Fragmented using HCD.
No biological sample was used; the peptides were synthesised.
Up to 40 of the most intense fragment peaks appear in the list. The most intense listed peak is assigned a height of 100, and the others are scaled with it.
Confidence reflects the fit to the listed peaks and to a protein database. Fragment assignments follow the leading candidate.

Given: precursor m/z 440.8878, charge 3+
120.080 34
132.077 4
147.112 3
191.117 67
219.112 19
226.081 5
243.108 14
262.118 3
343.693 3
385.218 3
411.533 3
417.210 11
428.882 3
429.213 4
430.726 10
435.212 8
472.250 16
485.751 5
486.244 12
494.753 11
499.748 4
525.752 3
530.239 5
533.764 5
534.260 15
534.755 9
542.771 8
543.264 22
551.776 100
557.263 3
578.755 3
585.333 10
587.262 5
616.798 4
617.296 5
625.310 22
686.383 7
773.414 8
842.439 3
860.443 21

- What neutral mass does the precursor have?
  Neutral mass: 1319.642 Da; formula: (m/z − 1.00728) × 3.

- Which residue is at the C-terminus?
  Lysine, i.e. K.

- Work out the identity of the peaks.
  Imm-F 120.080
y1+ 147.112
a2+ 191.117
b2+ 219.112
internal-NQ 243.108
internal-FN 262.118
y6++ 343.693
y3+ 385.218
y11+++ 417.210
y8++ 430.726
prec-NH3+++ 435.212
y4+ 472.250
y9-H2O++ 485.751
y9-NH3++ 486.244
y9++ 494.753
b5-H2O+ 530.239
y10-H2O++ 542.771
y10-NH3++ 543.264
y10++ 551.776
y5+ 585.333
y11-NH3++ 616.798
y11-NH3++ iso1 617.296
y11++ 625.310
y6+ 686.383
y7+ 773.414
y8-H2O+ 842.439
y8+ 860.443

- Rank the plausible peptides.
  AFNQSSTLSTHK, probability 99%